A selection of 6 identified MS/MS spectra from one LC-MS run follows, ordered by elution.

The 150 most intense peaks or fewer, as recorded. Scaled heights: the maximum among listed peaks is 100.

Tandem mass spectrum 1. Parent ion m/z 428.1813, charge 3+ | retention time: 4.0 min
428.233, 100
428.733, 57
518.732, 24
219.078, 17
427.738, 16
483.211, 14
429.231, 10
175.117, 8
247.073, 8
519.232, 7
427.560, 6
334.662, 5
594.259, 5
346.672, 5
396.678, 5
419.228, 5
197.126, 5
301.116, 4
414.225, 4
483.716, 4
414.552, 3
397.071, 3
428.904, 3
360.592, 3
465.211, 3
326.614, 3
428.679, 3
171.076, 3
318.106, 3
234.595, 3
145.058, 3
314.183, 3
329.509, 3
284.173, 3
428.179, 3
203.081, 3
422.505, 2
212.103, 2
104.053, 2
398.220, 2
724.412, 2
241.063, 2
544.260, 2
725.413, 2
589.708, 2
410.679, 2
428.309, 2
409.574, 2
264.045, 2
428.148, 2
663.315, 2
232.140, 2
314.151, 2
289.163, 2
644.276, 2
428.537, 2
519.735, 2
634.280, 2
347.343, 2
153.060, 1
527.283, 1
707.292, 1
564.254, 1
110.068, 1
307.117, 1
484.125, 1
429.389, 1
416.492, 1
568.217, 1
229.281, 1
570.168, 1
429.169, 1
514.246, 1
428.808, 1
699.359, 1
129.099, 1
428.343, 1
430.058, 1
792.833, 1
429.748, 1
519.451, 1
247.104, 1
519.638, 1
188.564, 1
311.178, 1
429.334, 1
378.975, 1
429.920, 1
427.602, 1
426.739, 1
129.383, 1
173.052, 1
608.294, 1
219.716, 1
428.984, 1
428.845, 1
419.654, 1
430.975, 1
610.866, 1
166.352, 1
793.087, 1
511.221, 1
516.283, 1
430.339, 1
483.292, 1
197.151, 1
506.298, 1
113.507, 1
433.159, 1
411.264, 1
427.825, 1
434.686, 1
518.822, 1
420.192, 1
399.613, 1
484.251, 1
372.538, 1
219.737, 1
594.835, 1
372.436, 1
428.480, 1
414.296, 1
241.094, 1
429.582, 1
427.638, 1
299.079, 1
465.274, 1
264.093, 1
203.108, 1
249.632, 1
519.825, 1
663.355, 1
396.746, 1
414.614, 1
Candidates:
* DMAPSHC[+57.0215]AEHK [98%]
Molecular formula: C51H79N17O18S2
Precursor error: -0.8 ppm
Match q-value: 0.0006
Explained peaks:
y2 +HK: 284.173
y4 +AE: 484.251
y5 +C[+57.0215]: 644.276
y7^2+ +SH: 434.686
y8^2+ +P: 483.211
y9^2+ +A: 518.732
b2 +DM: 247.073
b3 +A: 318.106
a2: 219.078
precursor-NH3^3+: 422.505
precursor^3+: 428.179
immonium M: 104.053
immonium H: 110.068
y8^2+ isotope: 483.716
y9^2+ isotope: 519.232
y9^2+ 2nd isotope: 519.735

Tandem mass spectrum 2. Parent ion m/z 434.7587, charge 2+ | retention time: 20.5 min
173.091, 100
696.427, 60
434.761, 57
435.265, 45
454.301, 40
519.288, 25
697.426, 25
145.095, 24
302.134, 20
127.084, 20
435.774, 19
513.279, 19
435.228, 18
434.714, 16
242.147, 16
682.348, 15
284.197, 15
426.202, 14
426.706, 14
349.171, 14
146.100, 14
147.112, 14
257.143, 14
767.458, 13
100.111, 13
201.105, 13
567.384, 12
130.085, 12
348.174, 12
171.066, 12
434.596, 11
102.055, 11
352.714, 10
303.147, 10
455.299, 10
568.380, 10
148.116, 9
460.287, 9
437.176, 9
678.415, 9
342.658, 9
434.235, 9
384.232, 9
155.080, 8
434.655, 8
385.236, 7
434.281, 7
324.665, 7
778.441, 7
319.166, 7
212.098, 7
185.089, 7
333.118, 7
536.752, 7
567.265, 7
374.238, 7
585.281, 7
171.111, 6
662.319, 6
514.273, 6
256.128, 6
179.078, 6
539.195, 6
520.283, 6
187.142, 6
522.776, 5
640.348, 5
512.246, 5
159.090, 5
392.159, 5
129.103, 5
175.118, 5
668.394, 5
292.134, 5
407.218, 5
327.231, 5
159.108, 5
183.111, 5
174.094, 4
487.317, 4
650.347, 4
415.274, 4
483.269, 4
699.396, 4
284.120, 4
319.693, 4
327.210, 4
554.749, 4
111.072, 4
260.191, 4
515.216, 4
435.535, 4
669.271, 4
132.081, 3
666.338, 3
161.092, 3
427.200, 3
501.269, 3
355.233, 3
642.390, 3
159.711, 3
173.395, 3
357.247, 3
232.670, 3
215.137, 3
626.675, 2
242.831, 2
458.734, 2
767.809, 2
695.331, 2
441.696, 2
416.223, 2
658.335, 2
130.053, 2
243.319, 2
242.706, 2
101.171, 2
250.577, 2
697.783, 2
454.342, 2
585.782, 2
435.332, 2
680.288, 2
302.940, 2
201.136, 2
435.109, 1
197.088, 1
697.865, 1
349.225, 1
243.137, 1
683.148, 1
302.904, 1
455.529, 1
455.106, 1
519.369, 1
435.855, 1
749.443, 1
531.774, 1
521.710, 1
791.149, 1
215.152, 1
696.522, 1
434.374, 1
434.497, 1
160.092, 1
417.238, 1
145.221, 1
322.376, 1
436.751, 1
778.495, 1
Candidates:
* TAELPPLK [99%]
Molecular formula: C40H69N9O12
Precursor error: -4.3 ppm
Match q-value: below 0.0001
Explained peaks:
y1 +K: 147.112
y2 +L: 260.191
y3 +P: 357.247
y4 +P: 454.301
y5 +L: 567.384
y5^2+: 284.197
y6 +E: 696.427
y7 +A: 767.458
y7^2+: 384.232
b2 +TA: 173.091
b3 +E: 302.134
y1-H2O: 129.103
y1-NH3: 130.085
y6-H2O: 678.415
y7-H2O: 749.443
b2-H2O: 155.080
b3-H2O: 284.120
a2: 145.095
precursor^2+: 434.761
immonium E: 102.055
b2 isotope: 174.094
precursor^2+ isotope: 435.265
y6 isotope: 697.426

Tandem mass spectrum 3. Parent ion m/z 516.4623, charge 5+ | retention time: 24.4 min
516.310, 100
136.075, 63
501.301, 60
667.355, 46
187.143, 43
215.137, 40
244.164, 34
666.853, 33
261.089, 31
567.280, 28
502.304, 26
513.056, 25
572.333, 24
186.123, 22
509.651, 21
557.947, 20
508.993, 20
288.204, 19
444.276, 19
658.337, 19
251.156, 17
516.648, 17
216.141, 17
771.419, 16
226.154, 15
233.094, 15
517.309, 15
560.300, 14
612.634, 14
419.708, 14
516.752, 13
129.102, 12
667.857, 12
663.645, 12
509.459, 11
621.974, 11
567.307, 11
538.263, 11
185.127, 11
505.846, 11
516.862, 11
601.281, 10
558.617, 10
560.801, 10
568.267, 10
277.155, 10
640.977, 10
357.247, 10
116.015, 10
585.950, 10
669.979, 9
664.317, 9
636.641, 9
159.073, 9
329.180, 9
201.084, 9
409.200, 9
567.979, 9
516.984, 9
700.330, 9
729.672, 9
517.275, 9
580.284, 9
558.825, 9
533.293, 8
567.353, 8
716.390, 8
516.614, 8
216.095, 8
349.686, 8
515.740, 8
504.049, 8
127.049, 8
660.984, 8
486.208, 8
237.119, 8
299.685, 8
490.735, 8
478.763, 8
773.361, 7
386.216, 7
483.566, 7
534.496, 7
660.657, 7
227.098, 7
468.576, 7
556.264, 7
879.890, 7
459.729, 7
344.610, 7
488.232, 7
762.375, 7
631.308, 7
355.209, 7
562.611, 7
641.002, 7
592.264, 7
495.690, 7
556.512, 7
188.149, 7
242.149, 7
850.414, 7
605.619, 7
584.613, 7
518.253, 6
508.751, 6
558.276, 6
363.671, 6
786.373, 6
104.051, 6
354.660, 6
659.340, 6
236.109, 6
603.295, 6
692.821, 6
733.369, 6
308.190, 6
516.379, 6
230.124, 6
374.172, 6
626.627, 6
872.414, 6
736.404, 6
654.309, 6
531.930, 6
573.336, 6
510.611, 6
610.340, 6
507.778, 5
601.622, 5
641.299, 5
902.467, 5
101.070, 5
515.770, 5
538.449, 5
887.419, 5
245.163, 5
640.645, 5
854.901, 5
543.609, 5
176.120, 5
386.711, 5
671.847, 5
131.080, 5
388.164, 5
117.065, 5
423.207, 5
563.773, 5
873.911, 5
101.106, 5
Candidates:
* KGEIC[+57.0215]HLLC[+57.0215]KPEYAYGSAGSLPK [99%]
Molecular formula: C114H180N30O34S2
Precursor error: +1.2 ppm
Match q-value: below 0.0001
Explained peaks:
y2 +PK: 244.164
y3 +L: 357.247
y4 +S: 444.276
y5 +G: 501.301
y5^2+: 251.156
y6 +A: 572.333
y8 +GS: 716.390
b2 +KG: 186.123
b7^2+: 419.708
b9^2+ +LC[+57.0215]: 556.264
b12^2+ +KPE: 733.369
b13^3+ +Y: 543.609
b14^2+ +A: 850.414
b14^3+: 567.280
b16^3+ +YG: 640.645
y1-H2O: 129.102
y2-H2O: 226.154
y5-H2O^2+: 242.149
y8-H2O^2+: 349.686
b6-NH3^2+: 354.660
a1: 101.106
precursor-NH3^5+: 513.056
internal GSA: 216.095
internal AGSL: 329.180
immonium Y: 136.075
y5 isotope: 502.304
y6 isotope: 573.336
b16^3+ isotope: 640.977

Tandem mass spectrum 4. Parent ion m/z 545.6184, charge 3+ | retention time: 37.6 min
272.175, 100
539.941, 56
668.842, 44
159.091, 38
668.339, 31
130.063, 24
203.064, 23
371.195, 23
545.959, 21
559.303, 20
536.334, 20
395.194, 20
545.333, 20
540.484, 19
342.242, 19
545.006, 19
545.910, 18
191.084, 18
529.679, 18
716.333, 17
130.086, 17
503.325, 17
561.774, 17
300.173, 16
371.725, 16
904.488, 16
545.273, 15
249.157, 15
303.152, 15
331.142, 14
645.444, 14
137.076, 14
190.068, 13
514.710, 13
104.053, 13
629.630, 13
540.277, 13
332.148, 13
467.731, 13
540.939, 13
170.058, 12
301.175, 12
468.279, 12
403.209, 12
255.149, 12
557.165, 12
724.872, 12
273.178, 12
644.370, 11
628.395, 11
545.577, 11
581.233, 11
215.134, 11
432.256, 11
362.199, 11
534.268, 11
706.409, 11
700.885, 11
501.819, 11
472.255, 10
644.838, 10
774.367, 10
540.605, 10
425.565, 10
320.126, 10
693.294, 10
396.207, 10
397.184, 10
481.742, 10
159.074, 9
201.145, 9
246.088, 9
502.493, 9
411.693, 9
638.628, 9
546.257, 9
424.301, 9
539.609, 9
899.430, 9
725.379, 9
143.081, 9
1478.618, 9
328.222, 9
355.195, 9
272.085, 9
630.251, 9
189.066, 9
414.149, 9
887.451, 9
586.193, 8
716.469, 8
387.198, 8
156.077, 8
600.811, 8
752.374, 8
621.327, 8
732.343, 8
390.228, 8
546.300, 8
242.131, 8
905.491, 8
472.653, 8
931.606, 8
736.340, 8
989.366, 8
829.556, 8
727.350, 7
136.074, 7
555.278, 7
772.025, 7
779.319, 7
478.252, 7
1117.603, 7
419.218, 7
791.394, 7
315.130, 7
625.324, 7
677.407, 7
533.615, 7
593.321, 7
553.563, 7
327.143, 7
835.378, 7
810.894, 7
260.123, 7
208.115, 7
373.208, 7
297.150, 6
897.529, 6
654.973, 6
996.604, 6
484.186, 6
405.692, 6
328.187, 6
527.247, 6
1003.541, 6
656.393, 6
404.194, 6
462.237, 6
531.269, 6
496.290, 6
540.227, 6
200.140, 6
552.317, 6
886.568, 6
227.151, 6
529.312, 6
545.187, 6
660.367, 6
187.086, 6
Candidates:
* WLSMNVLMLDEKR [99%]
Molecular formula: C72H119N19O20S2
Precursor error: +0.8 ppm
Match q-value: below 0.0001
Explained peaks:
y3 +EKR: 432.256
y5 +LD: 660.367
y6 +M: 791.394
y6^2+: 396.207
y7 +L: 904.488
y8 +V: 1003.541
y9 +N: 1117.603
y9^2+: 559.303
y11^2+ +SM: 668.339
y12^2+ +L: 724.872
b2 +WL: 300.173
b3 +S: 387.198
y3-NH3^2+: 208.115
y6-NH3: 774.367
y7-NH3: 887.451
a2: 272.175
precursor-H2O^3+: 539.609
precursor-NH3^3+: 539.941
immonium M: 104.053
immonium W: 159.091
a2 isotope: 273.178
precursor-NH3^3+ isotope: 540.277
y11^2+ isotope: 668.842
y12^2+ isotope: 725.379
y7 isotope: 905.491

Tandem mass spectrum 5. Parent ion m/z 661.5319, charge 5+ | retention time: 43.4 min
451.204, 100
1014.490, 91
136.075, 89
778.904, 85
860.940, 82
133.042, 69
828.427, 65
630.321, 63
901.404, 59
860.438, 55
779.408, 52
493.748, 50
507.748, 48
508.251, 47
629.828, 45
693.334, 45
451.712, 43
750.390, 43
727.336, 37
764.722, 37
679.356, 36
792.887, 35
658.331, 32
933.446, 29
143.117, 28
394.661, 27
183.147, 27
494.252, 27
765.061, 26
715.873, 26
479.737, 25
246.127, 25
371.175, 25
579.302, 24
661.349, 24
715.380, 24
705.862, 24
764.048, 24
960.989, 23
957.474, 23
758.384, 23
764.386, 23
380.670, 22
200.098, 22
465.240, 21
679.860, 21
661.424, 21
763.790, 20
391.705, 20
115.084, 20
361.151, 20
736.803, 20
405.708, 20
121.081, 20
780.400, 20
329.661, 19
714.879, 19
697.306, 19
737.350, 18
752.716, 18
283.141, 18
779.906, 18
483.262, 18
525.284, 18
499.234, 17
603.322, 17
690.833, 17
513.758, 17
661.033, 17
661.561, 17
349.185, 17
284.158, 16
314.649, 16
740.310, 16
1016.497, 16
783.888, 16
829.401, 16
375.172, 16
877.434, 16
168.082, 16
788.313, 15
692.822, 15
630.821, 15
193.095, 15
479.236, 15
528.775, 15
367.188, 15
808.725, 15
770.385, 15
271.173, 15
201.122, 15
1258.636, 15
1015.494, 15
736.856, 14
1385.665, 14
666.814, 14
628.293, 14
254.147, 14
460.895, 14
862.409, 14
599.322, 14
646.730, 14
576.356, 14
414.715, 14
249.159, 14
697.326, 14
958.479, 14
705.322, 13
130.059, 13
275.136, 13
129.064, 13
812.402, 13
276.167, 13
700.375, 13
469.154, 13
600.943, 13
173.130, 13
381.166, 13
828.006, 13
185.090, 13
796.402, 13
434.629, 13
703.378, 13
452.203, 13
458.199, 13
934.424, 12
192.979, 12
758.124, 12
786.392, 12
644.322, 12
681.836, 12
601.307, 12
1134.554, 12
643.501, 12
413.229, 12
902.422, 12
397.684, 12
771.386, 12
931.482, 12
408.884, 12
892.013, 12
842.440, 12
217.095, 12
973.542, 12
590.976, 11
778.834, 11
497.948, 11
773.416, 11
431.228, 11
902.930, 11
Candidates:
* HHPANAC[+57.0215]LIPIC[+57.0215]SLYGAAVTTVEGIGSTHTR [99%]
Molecular formula: C142H227N43O44S2
Precursor error: -1.7 ppm
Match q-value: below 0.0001
Explained peaks:
y2 +TR: 276.167
y3 +H: 413.229
y5 +ST: 601.307
y6 +G: 658.331
y6^2+: 329.661
y8 +GI: 828.427
y8^2+: 414.715
y9 +E: 957.474
y9^2+: 479.236
y10^2+ +V: 528.775
y11^2+ +T: 579.302
y12 +T: 1258.636
y12^2+: 629.828
y13^2+ +V: 679.356
y14^2+ +A: 714.879
y15^2+ +A: 750.390
y16^2+ +G: 778.904
y17^2+ +Y: 860.438
y22^3+: 764.048
b6: 628.293
b6^2+: 314.649
b7 +C[+57.0215]: 788.313
b7^2+: 394.661
b8 +L: 901.404
b8^2+: 451.204
b9 +I: 1014.490
b9^2+: 507.748
b11^3+ +PI: 408.884
b12^2+ +C[+57.0215]: 692.822
b14^2+ +SL: 792.887
y8-H2O^2+: 405.708
y14-H2O^2+: 705.862
y16-NH3^2+: 770.385
b9-NH3^2+: 499.234
b13-H2O^2+: 727.336
b14-H2O^2+: 783.888
internal GA: 129.064
internal SL-CO: 173.130
internal SL: 201.122
internal PAN: 283.141
internal IC[+57.0215]S: 361.151
internal PIC[+57.0215]: 371.175
immonium C(cam): 133.042
immonium Y: 136.075
b9^2+ isotope: 508.251
y13^2+ isotope: 679.860
y14^2+ isotope: 715.380
y22^3+ isotope: 764.386
y22^3+ 2nd isotope: 764.722
y22^3+ 3rd isotope: 765.061
y16^2+ isotope: 779.408
y16^2+ 2nd isotope: 779.906
y17^2+ isotope: 860.940
y9 isotope: 958.479
b9 isotope: 1015.494
b9 2nd isotope: 1016.497

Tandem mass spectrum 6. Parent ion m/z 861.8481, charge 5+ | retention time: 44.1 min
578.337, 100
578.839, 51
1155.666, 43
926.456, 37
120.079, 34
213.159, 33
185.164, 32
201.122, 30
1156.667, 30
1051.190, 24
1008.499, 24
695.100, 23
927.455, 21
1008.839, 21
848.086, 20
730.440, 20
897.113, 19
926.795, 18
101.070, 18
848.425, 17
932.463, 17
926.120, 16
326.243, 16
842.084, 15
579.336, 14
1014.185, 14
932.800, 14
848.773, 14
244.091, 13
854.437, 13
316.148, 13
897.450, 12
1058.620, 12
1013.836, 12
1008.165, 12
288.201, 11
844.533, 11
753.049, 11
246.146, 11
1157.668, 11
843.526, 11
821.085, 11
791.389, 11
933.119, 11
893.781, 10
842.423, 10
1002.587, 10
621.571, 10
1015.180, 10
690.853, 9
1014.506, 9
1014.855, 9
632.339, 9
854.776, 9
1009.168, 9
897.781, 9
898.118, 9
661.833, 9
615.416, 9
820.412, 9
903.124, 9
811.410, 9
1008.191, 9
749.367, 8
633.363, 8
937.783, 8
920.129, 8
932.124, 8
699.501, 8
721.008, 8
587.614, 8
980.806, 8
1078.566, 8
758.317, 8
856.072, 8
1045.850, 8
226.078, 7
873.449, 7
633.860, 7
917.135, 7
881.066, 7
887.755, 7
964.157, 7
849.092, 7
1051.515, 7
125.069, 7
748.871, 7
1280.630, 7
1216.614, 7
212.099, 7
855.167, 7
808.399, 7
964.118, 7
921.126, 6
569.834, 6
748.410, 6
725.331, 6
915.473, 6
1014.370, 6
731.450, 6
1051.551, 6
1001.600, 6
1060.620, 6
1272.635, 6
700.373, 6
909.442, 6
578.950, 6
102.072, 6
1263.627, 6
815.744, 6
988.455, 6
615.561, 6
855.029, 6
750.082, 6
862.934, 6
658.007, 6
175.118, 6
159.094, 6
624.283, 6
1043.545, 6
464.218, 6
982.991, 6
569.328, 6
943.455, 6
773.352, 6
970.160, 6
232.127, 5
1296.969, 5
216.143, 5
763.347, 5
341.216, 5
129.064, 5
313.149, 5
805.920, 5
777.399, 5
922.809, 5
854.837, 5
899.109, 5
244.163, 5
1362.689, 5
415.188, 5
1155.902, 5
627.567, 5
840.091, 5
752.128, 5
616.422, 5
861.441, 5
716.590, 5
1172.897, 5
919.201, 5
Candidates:
* VLLALFC[+57.0215]HEPC[+57.0215]RPLHQLATDSTFSLDQPGGTLDLTLIR [99%]
Molecular formula: C191H306N52O57S2
Precursor error: -1.0 ppm
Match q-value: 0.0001
Explained peaks:
y1 +R: 175.118
y2 +I: 288.201
y5 +LTL: 615.416
y6 +D: 730.440
y7 +L: 843.526
y9 +GT: 1001.600
y10 +G: 1058.620
y11 +P: 1155.666
y11^2+: 578.337
b2 +VL: 213.159
b3 +L: 326.243
b12^2+: 748.871
b16^3+: 658.007
b18^2+ +LA: 1078.566
b19^3+ +T: 753.049
b20^3+ +D: 791.389
b21^3+ +S: 820.412
b22^2+ +T: 1280.630
b23^3+ +F: 903.124
b24^3+ +S: 932.124
b26^3+ +LD: 1008.165
y11-H2O^2+: 569.328
y11-NH3^2+: 569.834
y12-H2O^2+: 633.363
y17-NH3^2+: 915.473
a2: 185.164
internal PGGT: 313.149
internal SLD: 316.148
immonium Q: 101.070
immonium F: 120.079
y11^2+ isotope: 578.839
y11^2+ 2nd isotope: 579.336
y5 isotope: 616.422
y12-H2O^2+ isotope: 633.860
b12^2+ isotope: 749.367
y7 isotope: 844.533
b24^3+ isotope: 932.463
b24^3+ 2nd isotope: 932.800
b26^3+ isotope: 1008.499
b26^3+ 2nd isotope: 1008.839
b26^3+ 3rd isotope: 1009.168
y11 isotope: 1156.667
y11 2nd isotope: 1157.668

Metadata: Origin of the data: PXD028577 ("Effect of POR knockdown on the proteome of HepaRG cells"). The biological material was derived from Homo sapiens. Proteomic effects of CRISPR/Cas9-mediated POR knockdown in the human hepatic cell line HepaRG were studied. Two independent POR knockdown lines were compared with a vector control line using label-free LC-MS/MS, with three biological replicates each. The peptides come from proteins digested with trypsin. Data acquired on 6550 iFunnel Q-TOF LC/MS.